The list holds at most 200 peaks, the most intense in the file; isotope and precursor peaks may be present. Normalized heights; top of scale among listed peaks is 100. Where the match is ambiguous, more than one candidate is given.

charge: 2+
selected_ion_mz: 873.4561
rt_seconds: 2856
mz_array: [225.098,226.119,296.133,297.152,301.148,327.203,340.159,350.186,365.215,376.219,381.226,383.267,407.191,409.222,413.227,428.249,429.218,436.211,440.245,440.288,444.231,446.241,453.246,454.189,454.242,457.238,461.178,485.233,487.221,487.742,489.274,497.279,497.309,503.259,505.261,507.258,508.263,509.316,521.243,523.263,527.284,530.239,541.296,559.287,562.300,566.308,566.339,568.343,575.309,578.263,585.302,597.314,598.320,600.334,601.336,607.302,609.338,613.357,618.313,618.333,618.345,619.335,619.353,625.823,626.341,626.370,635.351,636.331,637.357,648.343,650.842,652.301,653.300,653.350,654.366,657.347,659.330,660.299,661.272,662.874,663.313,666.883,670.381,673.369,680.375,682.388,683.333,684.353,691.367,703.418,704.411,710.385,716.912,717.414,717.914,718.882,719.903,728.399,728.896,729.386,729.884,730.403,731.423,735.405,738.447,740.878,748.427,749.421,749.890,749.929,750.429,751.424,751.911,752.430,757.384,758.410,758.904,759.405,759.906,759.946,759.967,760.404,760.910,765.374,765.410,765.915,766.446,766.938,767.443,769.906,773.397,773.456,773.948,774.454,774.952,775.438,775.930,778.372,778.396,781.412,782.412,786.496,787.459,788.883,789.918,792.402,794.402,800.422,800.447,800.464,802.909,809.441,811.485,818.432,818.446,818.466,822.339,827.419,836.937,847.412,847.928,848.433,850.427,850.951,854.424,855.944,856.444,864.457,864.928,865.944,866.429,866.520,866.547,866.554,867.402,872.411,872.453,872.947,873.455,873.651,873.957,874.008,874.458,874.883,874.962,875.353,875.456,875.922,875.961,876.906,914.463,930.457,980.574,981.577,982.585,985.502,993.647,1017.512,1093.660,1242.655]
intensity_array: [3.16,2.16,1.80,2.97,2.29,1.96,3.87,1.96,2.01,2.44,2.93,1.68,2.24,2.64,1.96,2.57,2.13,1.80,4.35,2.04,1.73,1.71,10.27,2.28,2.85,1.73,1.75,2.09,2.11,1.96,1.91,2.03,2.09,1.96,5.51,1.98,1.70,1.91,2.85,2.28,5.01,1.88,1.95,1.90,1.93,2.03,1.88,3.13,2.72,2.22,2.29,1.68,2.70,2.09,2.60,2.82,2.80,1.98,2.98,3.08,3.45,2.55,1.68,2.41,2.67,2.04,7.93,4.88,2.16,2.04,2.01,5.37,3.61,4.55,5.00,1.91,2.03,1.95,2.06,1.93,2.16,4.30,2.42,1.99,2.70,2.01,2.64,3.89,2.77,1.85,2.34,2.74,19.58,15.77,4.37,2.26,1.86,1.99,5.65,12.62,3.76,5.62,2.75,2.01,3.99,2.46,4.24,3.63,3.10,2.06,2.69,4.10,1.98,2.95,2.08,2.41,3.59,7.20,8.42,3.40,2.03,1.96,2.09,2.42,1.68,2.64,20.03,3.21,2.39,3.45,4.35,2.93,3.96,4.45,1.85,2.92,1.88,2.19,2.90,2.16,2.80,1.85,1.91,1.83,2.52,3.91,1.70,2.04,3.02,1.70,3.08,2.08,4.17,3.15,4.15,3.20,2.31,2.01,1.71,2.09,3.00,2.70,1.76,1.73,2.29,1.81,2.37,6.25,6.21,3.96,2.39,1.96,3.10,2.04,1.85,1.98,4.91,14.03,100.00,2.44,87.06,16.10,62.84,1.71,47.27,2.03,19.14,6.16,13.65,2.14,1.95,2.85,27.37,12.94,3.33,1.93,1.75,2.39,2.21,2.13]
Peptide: SHALNEYISLIEQTK [very likely]
PTMs: none
Elemental formula: C77H124N20O26
Monoisotopic mass: 1744.8996 Da
Mass error: -1.1 ppm
Matched intensity: 37%
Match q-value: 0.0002
Measured neutral mass: 1744.898 Da
Order taken from the database: S1-H2, Y7-I8, T14-K15
Peak assignments: y3 at 376.219; y4 at 505.261; y5 at 618.345; y6 at 731.423; y7 at 818.466; b2 at 225.098; b3 at 296.133; b4 at 409.222; b5 at 523.263; b6 at 652.301; b13²⁺ at 749.890; y5-H2O at 600.334; y7-H2O at 800.447; b13-H2O²⁺ at 740.878; a4 at 381.226; parent-H2O²⁺ at 864.457; parent-NH3²⁺ at 864.928; parent²⁺ at 873.455; y5 13C at 619.353; b6 13C at 653.300; parent²⁺ 13C at 873.957; parent²⁺ 13C2 at 874.458; parent²⁺ 13C3 at 874.962

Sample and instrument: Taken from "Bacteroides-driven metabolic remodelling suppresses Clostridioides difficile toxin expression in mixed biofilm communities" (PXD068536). The sample comes from Phocaeicola dorei CL02T00C15. The study asks how Bacteroides species change Clostridioides difficile toxin expression in mixed biofilms. Proteomics compares Phocaeicola (Bacteroides) dorei biofilms grown alone with biofilms co-cultured with C. difficile, three biological replicates each. The proteins were cleaved with trypsin. Data acquired on timsTOF Pro.